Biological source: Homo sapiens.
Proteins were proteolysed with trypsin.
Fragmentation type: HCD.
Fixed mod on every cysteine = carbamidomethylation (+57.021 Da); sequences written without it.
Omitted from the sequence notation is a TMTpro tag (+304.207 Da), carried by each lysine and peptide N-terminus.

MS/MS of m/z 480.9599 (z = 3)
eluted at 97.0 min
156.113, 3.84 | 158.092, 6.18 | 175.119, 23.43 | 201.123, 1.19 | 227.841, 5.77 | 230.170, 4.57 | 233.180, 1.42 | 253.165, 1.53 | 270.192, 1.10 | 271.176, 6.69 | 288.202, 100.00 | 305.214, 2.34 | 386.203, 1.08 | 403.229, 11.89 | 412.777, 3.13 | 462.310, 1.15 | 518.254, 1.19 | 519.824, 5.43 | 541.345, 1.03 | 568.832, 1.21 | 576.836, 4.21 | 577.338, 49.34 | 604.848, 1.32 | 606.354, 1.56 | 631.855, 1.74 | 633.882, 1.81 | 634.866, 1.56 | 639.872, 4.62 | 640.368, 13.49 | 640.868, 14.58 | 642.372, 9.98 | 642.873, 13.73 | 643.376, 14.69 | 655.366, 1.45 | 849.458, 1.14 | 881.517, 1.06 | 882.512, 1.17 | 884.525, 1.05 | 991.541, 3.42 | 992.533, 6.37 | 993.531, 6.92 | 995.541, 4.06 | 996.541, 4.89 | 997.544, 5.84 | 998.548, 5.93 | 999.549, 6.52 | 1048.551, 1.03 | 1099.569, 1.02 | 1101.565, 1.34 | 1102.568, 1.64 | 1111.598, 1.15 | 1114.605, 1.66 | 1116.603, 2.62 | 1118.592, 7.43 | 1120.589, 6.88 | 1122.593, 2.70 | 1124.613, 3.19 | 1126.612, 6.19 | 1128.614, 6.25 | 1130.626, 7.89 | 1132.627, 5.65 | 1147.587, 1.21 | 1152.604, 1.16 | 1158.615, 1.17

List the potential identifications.
SKVDDLR [secure]

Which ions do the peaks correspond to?
158.092 y1-NH3 | 175.119 y1 | 270.192 y2-H2O | 271.176 y2-NH3 | 288.202 y2 | 305.214 tag ion | 386.203 y3-NH3 | 403.229 y3 | 412.777 b2++ | 462.310 b3++ | 518.254 y4 | 519.824 b4++ | 577.338 b5++ | 633.882 b6++

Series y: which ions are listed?
y1, y2, y3 and y4.